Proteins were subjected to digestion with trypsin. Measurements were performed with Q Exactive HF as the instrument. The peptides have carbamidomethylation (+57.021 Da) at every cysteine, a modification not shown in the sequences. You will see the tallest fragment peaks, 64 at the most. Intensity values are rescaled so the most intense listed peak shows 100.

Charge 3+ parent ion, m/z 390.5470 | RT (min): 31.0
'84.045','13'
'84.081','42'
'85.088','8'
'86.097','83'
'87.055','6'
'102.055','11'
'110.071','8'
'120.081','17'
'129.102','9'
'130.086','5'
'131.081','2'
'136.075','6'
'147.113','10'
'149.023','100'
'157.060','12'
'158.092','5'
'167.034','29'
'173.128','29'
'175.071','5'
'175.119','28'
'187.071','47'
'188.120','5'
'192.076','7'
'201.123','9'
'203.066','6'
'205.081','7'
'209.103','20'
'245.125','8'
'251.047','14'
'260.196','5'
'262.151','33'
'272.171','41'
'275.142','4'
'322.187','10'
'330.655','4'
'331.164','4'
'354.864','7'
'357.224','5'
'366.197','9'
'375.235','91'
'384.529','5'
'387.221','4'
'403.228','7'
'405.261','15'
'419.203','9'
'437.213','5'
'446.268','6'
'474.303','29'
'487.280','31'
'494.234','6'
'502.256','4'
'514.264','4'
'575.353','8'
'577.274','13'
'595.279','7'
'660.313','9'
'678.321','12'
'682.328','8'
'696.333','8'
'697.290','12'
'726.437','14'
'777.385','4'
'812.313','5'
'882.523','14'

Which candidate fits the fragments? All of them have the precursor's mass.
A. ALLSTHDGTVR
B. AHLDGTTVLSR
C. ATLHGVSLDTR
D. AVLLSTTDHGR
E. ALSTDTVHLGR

It is B, AHLDGTTVLSR. Tally of matched b and y ions: 3 for A, 12 for B, 1 for C, 1 for D and 1 for E.

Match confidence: secure
What each peak is:
175.119 → y1
262.151 → y2
375.235 → y3
188.120 → y3²⁺
474.303 → y4
575.353 → y5
209.103 → b2
322.187 → b3
437.213 → b4
494.234 → b5
595.279 → b6
696.333 → b7
158.092 → y1-NH3
245.125 → y2-NH3
357.224 → y3-H2O
419.203 → b4-H2O
577.274 → b6-H2O
678.321 → b7-H2O
777.385 → b8-H2O
86.097 → imm. L/I
110.071 → imm. H